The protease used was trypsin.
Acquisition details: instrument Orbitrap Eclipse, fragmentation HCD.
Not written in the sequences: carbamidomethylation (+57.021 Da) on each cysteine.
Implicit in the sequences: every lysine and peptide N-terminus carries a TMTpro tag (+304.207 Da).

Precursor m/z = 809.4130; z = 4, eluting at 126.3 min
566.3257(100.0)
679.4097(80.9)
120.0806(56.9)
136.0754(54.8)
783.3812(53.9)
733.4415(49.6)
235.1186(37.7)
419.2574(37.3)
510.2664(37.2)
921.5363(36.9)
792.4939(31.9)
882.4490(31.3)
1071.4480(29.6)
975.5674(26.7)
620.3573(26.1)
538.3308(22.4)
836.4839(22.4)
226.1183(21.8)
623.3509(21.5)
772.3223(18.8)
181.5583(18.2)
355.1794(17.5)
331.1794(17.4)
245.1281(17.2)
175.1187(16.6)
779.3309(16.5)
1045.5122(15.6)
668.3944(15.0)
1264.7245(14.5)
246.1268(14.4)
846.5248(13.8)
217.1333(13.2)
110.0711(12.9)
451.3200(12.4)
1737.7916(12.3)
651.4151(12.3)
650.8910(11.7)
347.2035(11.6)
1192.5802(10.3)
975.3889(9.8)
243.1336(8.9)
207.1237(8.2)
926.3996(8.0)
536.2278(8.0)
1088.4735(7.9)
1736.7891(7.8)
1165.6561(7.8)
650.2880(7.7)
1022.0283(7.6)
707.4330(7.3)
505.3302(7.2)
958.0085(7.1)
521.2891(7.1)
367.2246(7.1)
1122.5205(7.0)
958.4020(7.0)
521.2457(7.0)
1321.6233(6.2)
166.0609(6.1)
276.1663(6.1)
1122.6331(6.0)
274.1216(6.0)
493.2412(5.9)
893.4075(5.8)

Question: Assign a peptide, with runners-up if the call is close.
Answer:
* NFLIEPFVPHSQAEEFYVCIYATR: near certain, 99%

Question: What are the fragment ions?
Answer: 175.1187 -> y1, 276.1663 -> y2, 347.2035 -> y3, 510.2664 -> y4, 623.3509 -> y5, 783.3812 -> y6, 882.4490 -> y7, 1045.5122 -> y8, 1192.5802 -> y9, 1321.6233 -> y10, 1736.7891 -> y14, 419.2574 -> b1, 566.3257 -> b2, 679.4097 -> b3, 792.4939 -> b4, 921.5363 -> b5, 1165.6561 -> b7, 1264.7245 -> b8, 1022.0283 -> b15++, 493.2412 -> y4-NH3, 538.3308 -> a2, 651.4151 -> a3, 207.1237 -> int. PH-CO, 217.1333 -> int. PF-CO, 235.1186 -> int. PH, 243.1336 -> int. IE, 245.1281 -> int. PF, 246.1268 -> int. CI-CO, 274.1216 -> int. CI, 521.2457 -> int. PHSQA, 650.2880 -> int. PHSQAE, 110.0711 -> immonium H, 120.0806 -> immonium F, 136.0754 -> immonium Y, 1737.7916 -> y14 13C

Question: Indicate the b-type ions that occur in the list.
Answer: b1, b2, b3, b4, b5, b7, b8 and b15.

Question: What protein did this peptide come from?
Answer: ATP-citrate synthase (ACLY, P53396), residues 104 to 127.

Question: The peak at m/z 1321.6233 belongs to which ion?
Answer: Identity of m/z 1321.6233: y10 - the last 10 residues (EFYVCIYATR), charge 1+.